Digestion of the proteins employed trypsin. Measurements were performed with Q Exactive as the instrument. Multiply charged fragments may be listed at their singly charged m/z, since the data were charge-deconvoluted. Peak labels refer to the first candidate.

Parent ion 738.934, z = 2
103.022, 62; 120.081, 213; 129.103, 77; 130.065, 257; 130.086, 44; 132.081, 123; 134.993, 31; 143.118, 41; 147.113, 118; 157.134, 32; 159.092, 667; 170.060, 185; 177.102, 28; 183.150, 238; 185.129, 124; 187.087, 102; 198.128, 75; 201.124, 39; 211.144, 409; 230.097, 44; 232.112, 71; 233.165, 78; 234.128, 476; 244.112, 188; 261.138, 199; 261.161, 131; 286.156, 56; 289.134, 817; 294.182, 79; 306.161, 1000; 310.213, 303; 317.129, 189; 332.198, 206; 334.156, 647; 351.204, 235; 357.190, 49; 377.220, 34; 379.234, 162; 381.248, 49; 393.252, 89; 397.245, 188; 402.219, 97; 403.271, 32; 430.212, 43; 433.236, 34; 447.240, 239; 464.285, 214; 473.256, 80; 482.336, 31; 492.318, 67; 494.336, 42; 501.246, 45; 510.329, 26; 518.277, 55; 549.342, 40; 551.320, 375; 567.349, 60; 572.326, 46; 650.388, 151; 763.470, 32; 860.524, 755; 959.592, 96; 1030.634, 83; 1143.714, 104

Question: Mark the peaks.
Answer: [(147.113, "y1+ +K"), (294.182, "y2+ +F"), (351.204, "y3+ +G"), (464.285, "y4+ +L"), (551.320, "y5+ +S"), (650.388, "y6+ +V"), (763.470, "y7+ +L"), (860.524, "y8+ +P"), (959.592, "y9+ +V"), (1030.634, "y10+ +A"), (1143.714, "y11+ +L"), (334.156, "b2+ +WF"), (447.240, "b3+ +L"), (518.277, "b4+ +A"), (129.103, "y1-H2O+"), (130.086, "y1-NH3+"), (306.161, "a2+"), (157.134, "LA-CO internal"), (183.150, "PL-CO internal"), (185.129, "LA internal"), (201.124, "SL internal"), (211.144, "PL internal"), (233.165, "FL-CO internal"), (261.161, "FL internal"), (310.213, "VPL internal"), (332.198, "FLA internal"), (381.248, "LAVP internal"), (397.245, "PLVS internal"), (510.329, "PLVSL internal"), (567.349, "PLVSLG internal"), (120.081, "imm. F"), (159.092, "imm. W")]

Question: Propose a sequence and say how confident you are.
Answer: WFLAVPLVSLGFK, 99%

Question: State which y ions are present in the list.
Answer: y1, y2, y3, y4, y5, y6, y7, y8, y9, y10 and y11.

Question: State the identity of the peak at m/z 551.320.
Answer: The peak at m/z 551.320 is the ion y5+, which here means the last 5 residues (SLGFK), charge 1+.

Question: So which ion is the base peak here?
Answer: That peak, m/z 306.161, is a2+: the first 2 residues (WF), charge 1+, minus CO.

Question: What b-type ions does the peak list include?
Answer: b2, b3 and b4.